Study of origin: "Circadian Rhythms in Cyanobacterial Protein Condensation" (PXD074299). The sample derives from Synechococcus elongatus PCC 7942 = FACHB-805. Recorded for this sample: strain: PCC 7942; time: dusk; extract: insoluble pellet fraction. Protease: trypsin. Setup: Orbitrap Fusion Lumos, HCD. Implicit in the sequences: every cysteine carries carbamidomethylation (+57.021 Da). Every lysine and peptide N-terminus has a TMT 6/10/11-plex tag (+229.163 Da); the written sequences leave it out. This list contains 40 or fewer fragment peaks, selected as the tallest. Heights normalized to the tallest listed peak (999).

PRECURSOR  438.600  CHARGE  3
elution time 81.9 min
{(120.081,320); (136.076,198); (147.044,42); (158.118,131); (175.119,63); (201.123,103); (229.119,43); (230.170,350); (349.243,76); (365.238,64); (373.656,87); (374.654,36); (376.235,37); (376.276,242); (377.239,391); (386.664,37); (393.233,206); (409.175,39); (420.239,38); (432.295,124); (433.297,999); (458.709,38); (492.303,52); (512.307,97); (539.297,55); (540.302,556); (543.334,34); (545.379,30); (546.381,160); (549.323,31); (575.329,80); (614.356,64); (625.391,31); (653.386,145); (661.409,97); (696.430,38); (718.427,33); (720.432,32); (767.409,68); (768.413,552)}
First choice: FYLDIGK
Estimated confidence: 55%
Close rivals: FYLDLGK (confidence 40%)
Mass alone cannot separate the I and L versions.
Neutral mass: 1312.778 Da
Assigned peaks for the leading candidate:
120.08: imm(F)
136.08: imm(Y)
201.12: int LD-CO
229.12: int LD
230.17: intact tag
349.24: a1
376.28: y1
377.24: b1
433.30: y2
512.31: a2
540.30: b2
546.38: y3
625.39: a3
653.39: b3
661.41: y4
768.41: b4